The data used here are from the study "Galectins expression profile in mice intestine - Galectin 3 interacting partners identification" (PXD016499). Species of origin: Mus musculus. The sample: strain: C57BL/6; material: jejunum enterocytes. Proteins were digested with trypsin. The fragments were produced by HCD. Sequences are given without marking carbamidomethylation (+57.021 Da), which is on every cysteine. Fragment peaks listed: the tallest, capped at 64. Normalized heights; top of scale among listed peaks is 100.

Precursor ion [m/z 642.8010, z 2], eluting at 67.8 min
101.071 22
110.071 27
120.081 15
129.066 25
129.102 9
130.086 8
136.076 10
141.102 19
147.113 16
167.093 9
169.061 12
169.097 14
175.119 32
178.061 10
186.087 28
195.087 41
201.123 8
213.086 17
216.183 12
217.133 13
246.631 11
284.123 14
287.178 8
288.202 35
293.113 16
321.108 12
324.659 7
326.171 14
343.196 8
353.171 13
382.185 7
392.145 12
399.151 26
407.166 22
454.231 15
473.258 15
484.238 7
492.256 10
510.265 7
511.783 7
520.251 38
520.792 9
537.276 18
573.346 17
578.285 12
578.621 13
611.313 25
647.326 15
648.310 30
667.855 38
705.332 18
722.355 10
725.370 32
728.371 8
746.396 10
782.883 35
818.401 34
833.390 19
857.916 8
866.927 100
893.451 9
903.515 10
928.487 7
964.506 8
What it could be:
1. [Acetyl]-DYAFVHFTSR - 0.40
Measured neutral mass: 1283.587 Da
Marked peaks: 110.07 (imm H), 120.08 (imm F), 136.08 (imm Y), 175.12 (y1), 293.11 (a2), 321.11 (b2), 392.15 (b3), 492.26 (y4-H2O), 510.27 (y4), 647.33 (y5), 746.40 (y6), 964.51 (y8)